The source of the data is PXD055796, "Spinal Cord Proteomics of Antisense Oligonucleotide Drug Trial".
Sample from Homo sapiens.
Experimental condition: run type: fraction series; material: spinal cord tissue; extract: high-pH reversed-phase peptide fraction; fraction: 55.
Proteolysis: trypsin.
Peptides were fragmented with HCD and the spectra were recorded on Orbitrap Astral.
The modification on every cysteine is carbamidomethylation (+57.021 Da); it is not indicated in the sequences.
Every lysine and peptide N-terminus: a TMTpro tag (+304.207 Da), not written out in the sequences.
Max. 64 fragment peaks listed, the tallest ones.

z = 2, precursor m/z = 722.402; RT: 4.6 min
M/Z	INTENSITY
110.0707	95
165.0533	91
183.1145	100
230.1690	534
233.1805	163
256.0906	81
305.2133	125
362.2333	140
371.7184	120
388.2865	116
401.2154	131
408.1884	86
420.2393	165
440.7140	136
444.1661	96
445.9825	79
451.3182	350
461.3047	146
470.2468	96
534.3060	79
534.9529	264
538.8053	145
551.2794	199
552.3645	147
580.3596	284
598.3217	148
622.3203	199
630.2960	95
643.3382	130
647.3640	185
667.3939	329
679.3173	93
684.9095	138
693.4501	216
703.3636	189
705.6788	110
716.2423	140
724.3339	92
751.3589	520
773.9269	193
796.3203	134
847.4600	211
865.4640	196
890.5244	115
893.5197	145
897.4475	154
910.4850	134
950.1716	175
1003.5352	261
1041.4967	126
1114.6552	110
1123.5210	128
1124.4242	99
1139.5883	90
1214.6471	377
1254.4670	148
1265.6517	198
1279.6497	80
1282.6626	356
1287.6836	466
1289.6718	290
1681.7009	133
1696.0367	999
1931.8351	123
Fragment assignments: [(451.3182, "y1+"), (580.3596, "y2+"), (693.4501, "y3+"), (893.5197, "y5+"), (420.2393, "b1+"), (551.2794, "b2+"), (622.3203, "b3+"), (751.3589, "b4+"), (305.2133, "tag ion")]
Ranking:
1. DMAEIEK (very strong, 99%)
Modified residues: only the fixed ones | Formula: C50[13C]14H108N10[15N]4O20S | Calculated mass: 1442.7936 Da | Cleavages seen: 6 of 6 | Protein match: Thymosin beta-4 (TMSB4X, P62328) | Taxon: Homo sapiens | Cleavage: one end was not made by the enzyme